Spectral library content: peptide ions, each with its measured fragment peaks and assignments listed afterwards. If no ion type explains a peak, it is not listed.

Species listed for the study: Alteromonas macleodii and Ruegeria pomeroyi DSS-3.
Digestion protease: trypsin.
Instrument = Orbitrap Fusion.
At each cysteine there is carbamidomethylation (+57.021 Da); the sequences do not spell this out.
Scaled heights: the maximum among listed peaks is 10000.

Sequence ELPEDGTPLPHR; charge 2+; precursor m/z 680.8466
158.0922 <255> y1-17
171.1122 <867> int(TP-28)
175.1187 <4683> y1
199.1072 <3376> int(TP)
215.1382 <4946> a2
227.1018 <4033> int(PE)
243.1329 <936> b2
312.1775 <251> y2
322.1754 <293> b3-18
342.1293 <4849> int(PED)
392.2005 <459> y3-17
399.1501 <959> int(PEDG)
409.2304 <5654> y3
500.1960 <900> int(PEDGT)
522.3135 <487> y4
550.7757 <2896> y10-18(2+)
559.7831 <6348> y10(2+)
619.3669 <10000> y5
720.4110 <1034> y6
777.4366 <5024> y7
892.4585 <4980> y8
1003.4916 <376> y9-18
1021.5044 <2524> y9
1118.5527 <4829> y10
How sure: high

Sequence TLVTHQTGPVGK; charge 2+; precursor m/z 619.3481
173.1281 <224> int(VT-28)
186.1235 <1318> y2-18
187.1079 <433> y2-17
187.1438 <10000> a2
197.1284 <186> b2-18
201.1231 <746> int(VT)
204.1340 <5811> y2
211.1188 <261> int(TH-28)
215.1387 <7905> b2
221.1028 <167> int(TH-18)
239.1135 <1306> int(TH)
254.1493 <181> int(GPV)
266.1243 <757> int(HQ)
296.1962 <178> b3-18
303.2019 <447> y3
314.2068 <1140> b3
320.1711 <263> int(VTH-18)
338.1814 <386> int(VTH)
367.1712 <820> int(THQ)
397.2456 <216> b4-18
400.2548 <1188> y4
410.7191 <174> b8-18(2+)
412.2240 <2332> y8(2+)
415.2543 <406> b4
424.1933 <260> int(HQTG)
453.7426 <241> y9-18(2+)
454.2399 <271> y9-18(2+) iso1
457.2764 <1798> y5
462.7480 <2135> y9(2+)
466.2387 <529> int(VTHQ)
503.2778 <270> y10-18(2+)
503.7776 <334> y10-18(2+) iso1
512.2822 <2031> y10(2+)
524.3196 <500> a5
534.3036 <550> b5-18
540.3092 <196> y6-18
552.3139 <605> b5
558.3242 <2844> y6
568.8239 <551> y11(2+)
610.3428 <539> parent-18(2+)
662.3605 <193> b6-18
668.3715 <717> y7-18
669.3566 <1632> y7-17
680.3711 <992> b6
686.3821 <2029> y7
763.4084 <240> b7-18
781.4191 <574> b7
805.4284 <319> y8-18
820.4296 <1055> b8-18
823.4405 <2954> y8
838.4404 <1455> b8
906.4778 <492> y9-18
924.4880 <4526> y9
935.4958 <206> b9
1005.5446 <338> y10-18
1006.5598 <776> a10
1016.5491 <225> b10-18
1023.5563 <2893> y10
1034.5598 <998> b10
1091.5836 <325> b11
How sure: high

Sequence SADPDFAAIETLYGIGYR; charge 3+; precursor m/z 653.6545
158.0927 <1038> y1-17
159.0765 <3162> b2
175.1188 <4143> y1
228.1351 <602> int(GIG)
274.1011 <2111> b3
328.1142 <1113> int(DPD)
334.1395 <369> int(DFA)
338.1813 <1049> y2
360.1555 <2083> int(PDF)
378.1769 <938> y3-17
395.2036 <2678> y3
431.1916 <1603> int(PDFA)
502.2295 <2081> int(PDFAA)
508.2856 <1188> y4
565.3088 <8906> y5
615.3177 <1082> int(PDFAAI)
633.2501 <786> b6
686.2823 <618> b7-18
704.2862 <969> b7
728.3715 <10000> y6
775.3210 <2690> b8
841.4566 <2037> y7
888.4145 <1124> b9
1071.5458 <2184> y9
1184.6321 <657> y10
How sure: high